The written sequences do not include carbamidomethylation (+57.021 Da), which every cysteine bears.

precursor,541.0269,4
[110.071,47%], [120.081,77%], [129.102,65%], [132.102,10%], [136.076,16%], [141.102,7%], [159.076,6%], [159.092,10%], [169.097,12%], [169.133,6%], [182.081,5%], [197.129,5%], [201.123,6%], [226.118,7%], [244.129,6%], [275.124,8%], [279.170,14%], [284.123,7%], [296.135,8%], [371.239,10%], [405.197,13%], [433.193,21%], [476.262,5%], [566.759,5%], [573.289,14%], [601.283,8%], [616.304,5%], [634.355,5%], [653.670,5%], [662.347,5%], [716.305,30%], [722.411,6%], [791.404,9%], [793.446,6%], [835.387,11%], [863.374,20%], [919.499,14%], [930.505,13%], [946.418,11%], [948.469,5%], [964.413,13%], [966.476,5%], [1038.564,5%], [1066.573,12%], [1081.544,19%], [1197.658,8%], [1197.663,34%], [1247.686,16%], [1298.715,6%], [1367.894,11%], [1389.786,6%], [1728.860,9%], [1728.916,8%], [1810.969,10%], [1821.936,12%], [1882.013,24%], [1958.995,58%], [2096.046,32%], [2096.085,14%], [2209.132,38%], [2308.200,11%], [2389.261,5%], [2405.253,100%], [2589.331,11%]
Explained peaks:
m/z 110.071: immonium H
m/z 120.081: immonium F
m/z 132.102: y1
m/z 159.076: b2
m/z 279.170: y2
m/z 284.123: internal PAD
m/z 296.135: b3
m/z 405.197: a4
m/z 433.193: b4
m/z 476.262: internal PAVHA
m/z 566.759: b11++
m/z 573.289: a6
m/z 601.283: b6
m/z 616.304: b12++
m/z 716.305: b7
m/z 722.411: y6
m/z 793.446: y7
m/z 835.387: a8
m/z 863.374: b8
m/z 930.505: y8
m/z 946.418: b9-H2O
m/z 964.413: b9
m/z 1197.663: y11
m/z 1298.715: y12
m/z 1728.916: y16
Likeliest peptide: ASHHPADFTPAVHASLDKFL (50%) / ASHHPADFTPAVHASLDKFI (50%)
Mass alone cannot separate the I and L versions.
Measured neutral mass: 2160.078 Da

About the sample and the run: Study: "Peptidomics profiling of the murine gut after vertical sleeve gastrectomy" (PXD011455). The specimen is from Mus musculus. Sample conditions: extract: 80% acetonitrile supernatant, HLB solid phase extraction, reduced and alkylated peptides. These peptides were analyzed without prior protease digestion. Spectra from Q Exactive.